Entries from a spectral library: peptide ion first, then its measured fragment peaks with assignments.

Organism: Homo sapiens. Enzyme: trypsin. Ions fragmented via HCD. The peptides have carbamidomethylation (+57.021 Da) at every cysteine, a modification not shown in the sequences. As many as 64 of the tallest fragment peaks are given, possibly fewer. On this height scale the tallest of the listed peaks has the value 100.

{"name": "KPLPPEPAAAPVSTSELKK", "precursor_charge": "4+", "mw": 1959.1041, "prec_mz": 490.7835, "ions": {"101.071": 9, "102.055": [20, "E immonium"], "110.072": 19, "115.087": 15, "120.081": 72, "129.066": 10, "129.102": [100, "y1-18"], "130.065": 8, "130.086": [25, "y1-17"], "136.075": 20, "141.102": 25, "143.081": 12, "147.113": [42, "y1"], "157.134": 9, "169.097": 30, "169.133": 16, "175.119": 55, "183.149": 9, "195.112": 9, "197.128": 42, "199.180": 20, "201.123": 13, "211.144": 9, "215.139": 21, "217.082": 7, "218.139": 17, "219.150": 8, "225.123": 9, "226.154": [10, "b2"], "227.102": 10, "227.175": 9, "228.134": 7, "240.134": [44, "int(PAA)"], "248.160": 9, "267.175": [9, "b5^2+"], "283.175": 10, "286.193": 7, "288.202": 30, "311.171": [34, "int(PAAA)"], "321.228": [13, "b3-18"], "324.155": [14, "int(PPE)"], "326.190": 7, "339.238": [34, "b3"], "361.246": 12, "372.190": 7, "408.225": [12, "int(PAAAP)"], "418.286": 7, "433.582": [13, "y13^3+"], "435.272": 36, "436.291": [63, "b4"], "455.236": 8, "483.222": 12, "487.300": 7, "494.786": [27, "y9^2+"], "530.306": [7, "y10^2+"], "571.380": 11, "604.363": [9, "y5"], "649.869": [15, "y13^2+"], "650.366": [15, "y13^2+ 13C"], "662.387": [25, "b6"], "677.402": 15, "705.413": [10, "y6"], "792.445": [27, "y7"], "988.563": [32, "y9"]}}
Certainty: 0.99

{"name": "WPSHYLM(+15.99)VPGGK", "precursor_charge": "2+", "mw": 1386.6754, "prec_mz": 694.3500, "ions": {"101.072": 9, "102.056": 10, "110.072": [35, "H immonium"], "120.082": 25, "129.103": [44, "y1-18"], "130.066": 17, "130.087": [18, "y1-17"], "132.082": 6, "136.077": [28, "Y immonium"], "147.114": [30, "y1"], "159.093": [27, "W immonium"], "170.061": 8, "173.130": 10, "175.120": 13, "186.125": [8, "y2-18"], "187.109": [7, "y2-17"], "194.560": 6, "194.573": 7, "199.109": 7, "199.182": 7, "201.125": 7, "204.136": [20, "y2"], "212.104": [7, "int(PGG)"], "225.100": [11, "int(SH)"], "227.104": 8, "239.120": 6, "256.146": [12, "a2"], "261.158": [13, "y3"], "284.141": [7, "b2"], "294.183": 7, "340.200": [8, "y4-18"], "351.654": 14, "358.211": [100, "y4"], "371.173": [10, "b3"], "401.220": 7, "408.196": 13, "457.280": [8, "y5"], "490.306": 8, "509.267": [15, "y9^2+"], "552.784": [12, "y10^2+"], "569.311": [10, "y11-64^2+"], "601.309": [36, "y11^2+"], "604.317": [6, "y6"], "620.300": 6, "653.837": 26, "662.350": [25, "precursor-64^2+"], "685.837": [41, "precursor-17^2+"], "717.400": [11, "y7"], "724.365": 8, "747.355": 6, "767.349": 7, "816.466": [6, "y8-64"], "844.407": 6, "880.470": [14, "y8"], "914.394": 7, "931.418": [8, "b7"], "949.465": 6, "966.486": [8, "b8-64"], "971.481": 6, "1013.464": 8, "1017.520": [7, "y9"], "1030.490": [15, "b8"], "1040.559": [6, "y10-64"], "1104.562": [11, "y10"]}}
Certainty: 0.99

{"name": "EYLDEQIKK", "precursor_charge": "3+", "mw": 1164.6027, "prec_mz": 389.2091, "ions": {"110.073": 6, "120.082": 10, "129.103": [41, "y1-18"], "130.087": [17, "y1-17"], "136.077": [62, "Y immonium"], "147.114": [29, "y1"], "153.067": 5, "173.130": 3, "175.121": 10, "181.062": 4, "183.114": 8, "187.145": 8, "197.130": 4, "199.182": 15, "201.125": [11, "int(LD-28)"], "202.088": 12, "217.084": [15, "int(DE-28)"], "227.177": 4, "229.120": [13, "int(LD)"], "240.100": [4, "int(EQ-18)"], "242.188": [8, "int(IK)"], "244.168": 6, "245.079": [12, "int(DE)"], "247.110": 100, "249.161": 7, "257.200": [5, "y2-18"], "258.110": [4, "int(EQ)"], "260.199": 6, "265.120": [15, "a2"], "275.105": [9, "b2-18"], "275.210": [18, "y2"], "284.012": 12, "301.993": 4, "306.161": 4, "311.181": 4, "313.027": 8, "314.197": [27, "y5-18^2+"], "323.203": [11, "y5^2+"], "344.004": 6, "371.233": 4, "371.709": [3, "y6-18^2+"], "372.202": [8, "y6-17^2+"], "373.138": [18, "int(DEQ)"], "380.246": 3, "380.717": [81, "y6^2+"], "383.217": 5, "403.164": 6, "428.252": [4, "y7-18^2+"], "437.259": [51, "y7^2+"], "470.304": 4, "486.224": [9, "int(LDEQ)"], "498.346": [5, "y4-18"], "499.334": 9, "501.248": 7, "516.355": [14, "y4"], "532.294": 6, "549.249": 23, "550.341": 5, "561.307": 6, "627.387": [7, "y5-18"], "645.398": [22, "y5"], "662.333": 12, "742.416": [4, "y6-18"], "760.426": [42, "y6"]}}
Certainty: 0.99

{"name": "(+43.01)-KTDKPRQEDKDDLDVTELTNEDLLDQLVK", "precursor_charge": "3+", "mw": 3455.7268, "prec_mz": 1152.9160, "ions": {"129.102": [81, "y1-18"], "147.113": [35, "y1"], "256.166": 23, "327.203": 25, "345.177": [32, "int(TDK)"], "357.178": [36, "int(LDQ)"], "359.265": [30, "y3"], "371.157": [44, "b3-17"], "388.182": [57, "b3"], "456.246": [32, "int(DQLV)"], "487.322": [93, "y4"], "499.254": [24, "b4-17"], "573.314": 23, "602.351": [75, "y5"], "626.824": [25, "b10-17^2+"], "686.336": 25, "715.440": [47, "y6"], "728.858": 24, "741.847": [47, "b12-17^2+"], "750.361": [24, "b12^2+"], "798.388": [48, "b13-17^2+"], "828.524": [44, "y7"], "835.415": 23, "842.910": 69, "855.899": [100, "b14-17^2+"], "864.417": [49, "b14^2+"], "878.450": 25, "892.448": 30, "892.948": 36, "899.951": 25, "905.439": [57, "b15-17^2+"], "911.423": 24, "913.947": [49, "b15^2+"], "933.978": 23, "942.971": 40, "943.551": [47, "y8"], "955.956": [49, "b16-17^2+"], "964.985": 24, "1007.493": 28, "1020.485": [24, "b17-17^2+"], "1020.986": [38, "b17-17^2+ 13C"], "1028.999": [52, "b17^2+"], "1042.516": 24, "1064.040": 34, "1072.597": [46, "y9"], "1077.028": [32, "b18-17^2+"], "1086.041": [34, "y19-17^2+"], "1114.568": 32, "1124.539": [26, "b9-17"], "1126.549": 30, "1138.928": 28, "1141.574": [43, "b9"], "1147.249": [23, "precursor-17^3+"], "1186.634": [75, "y10"], "1287.675": [99, "y11"], "1294.621": 23, "1306.621": [28, "b22-17^2+"], "1363.658": 28, "1400.764": [67, "y12"], "1529.822": [36, "y13"], "1530.822": [39, "y13 13C"], "1535.313": [25, "y26^2+"], "1630.858": [63, "y14"], "1844.967": [24, "y16"]}}
Certainty: 0.99